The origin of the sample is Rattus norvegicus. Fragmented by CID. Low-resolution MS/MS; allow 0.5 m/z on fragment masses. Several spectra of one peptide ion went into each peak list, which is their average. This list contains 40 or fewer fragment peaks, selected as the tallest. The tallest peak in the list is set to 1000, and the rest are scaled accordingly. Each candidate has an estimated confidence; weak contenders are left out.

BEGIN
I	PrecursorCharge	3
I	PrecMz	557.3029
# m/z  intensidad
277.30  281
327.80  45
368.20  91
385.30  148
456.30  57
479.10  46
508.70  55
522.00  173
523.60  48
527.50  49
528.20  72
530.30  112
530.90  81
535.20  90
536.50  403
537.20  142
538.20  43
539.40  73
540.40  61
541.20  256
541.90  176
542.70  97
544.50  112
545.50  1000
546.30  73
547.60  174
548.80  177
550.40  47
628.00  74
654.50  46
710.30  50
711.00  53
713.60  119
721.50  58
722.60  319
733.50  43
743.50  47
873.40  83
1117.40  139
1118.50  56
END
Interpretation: LIDKLC(cam)GDTTPAPIR
Confidence: almost certain
Alternatives: none
Matched intensity: 31%; Protein match: Cubilin (Cubn, O70244); Order not shown by the fragments: D3-L5, G7-T9, P13-R15
Peak labels: y3 = 385.30, y4 = 456.30, y5++ = 277.30, y6 = 654.50, y6++ = 327.80, y10++ = 544.50, y13++ = 722.60, b6 = 743.50, b9++ = 508.70, b10 = 1117.40, y3-NH3 = 368.20, y13-H2O++ = 713.60, b10-H2O++ = 550.40, y5-H2O or y10-H2O++ = 535.20, b10 isotope = 1118.50